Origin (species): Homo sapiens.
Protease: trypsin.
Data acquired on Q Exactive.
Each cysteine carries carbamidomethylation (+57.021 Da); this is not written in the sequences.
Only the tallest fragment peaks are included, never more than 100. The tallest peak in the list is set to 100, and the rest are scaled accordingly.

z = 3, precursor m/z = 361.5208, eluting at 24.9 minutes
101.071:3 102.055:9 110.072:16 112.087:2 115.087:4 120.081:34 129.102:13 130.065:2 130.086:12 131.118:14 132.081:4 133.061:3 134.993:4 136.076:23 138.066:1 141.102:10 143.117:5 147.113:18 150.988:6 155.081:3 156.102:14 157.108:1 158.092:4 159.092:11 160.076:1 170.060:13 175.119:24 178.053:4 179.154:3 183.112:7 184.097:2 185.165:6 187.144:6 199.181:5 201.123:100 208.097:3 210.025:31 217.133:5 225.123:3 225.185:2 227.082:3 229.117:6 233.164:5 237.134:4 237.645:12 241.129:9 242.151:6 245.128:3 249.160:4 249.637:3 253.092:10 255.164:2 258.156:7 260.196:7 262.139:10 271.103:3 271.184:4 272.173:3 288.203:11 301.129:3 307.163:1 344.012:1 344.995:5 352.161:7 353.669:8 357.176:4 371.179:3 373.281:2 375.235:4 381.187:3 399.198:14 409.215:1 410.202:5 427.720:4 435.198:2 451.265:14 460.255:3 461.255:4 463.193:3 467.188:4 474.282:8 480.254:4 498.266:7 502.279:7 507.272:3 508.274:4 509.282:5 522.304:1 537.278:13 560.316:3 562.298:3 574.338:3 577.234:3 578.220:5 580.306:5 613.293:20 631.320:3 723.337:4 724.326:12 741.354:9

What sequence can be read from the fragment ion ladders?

The precursor at m/z 361.5208 with charge 3+ has a neutral mass of 1081.541 Da.

The y-ion series, read from the C-terminus, with a start of 19.018 (water plus a proton):
y1 147.113: +128.095 = K
y2 262.139: +115.026 = D
y3 399.198: +137.059 = H
y4 498.266: +99.068 = V
y5 613.293: +115.027 = D
y6 741.354: +128.061 = Q
Step from the last y ion to MH+: 341.19 = unidentified residues

Sequence with mass gaps: <341.19>QDVHDK.

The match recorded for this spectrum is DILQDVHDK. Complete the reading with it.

DIL weighs 341.195, for the gap of 341.19.
The whole peptide comes to 1081.540 Da, against 1081.541 measured.

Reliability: almost certain
What each peak is: 101.071: Imm-Q, 110.072: Imm-H, 129.102: y_1-H2O, 130.086: y_1-NH3, 147.113: y_1, 201.123: a_2, 229.117: b_2, 249.637: y_4²⁺, 262.139: y_2, 352.161: int. DVH, 357.176: int. LQD, 371.179: y_6²⁺, 381.187: y_3-H2O, 399.198: y_3, 427.720: y_7²⁺, 467.188: int. DVHD, 480.254: y_4-H2O, 498.266: y_4, 613.293: y_5, 723.337: y_6-H2O, 724.326: y_6-NH3, 741.354: y_6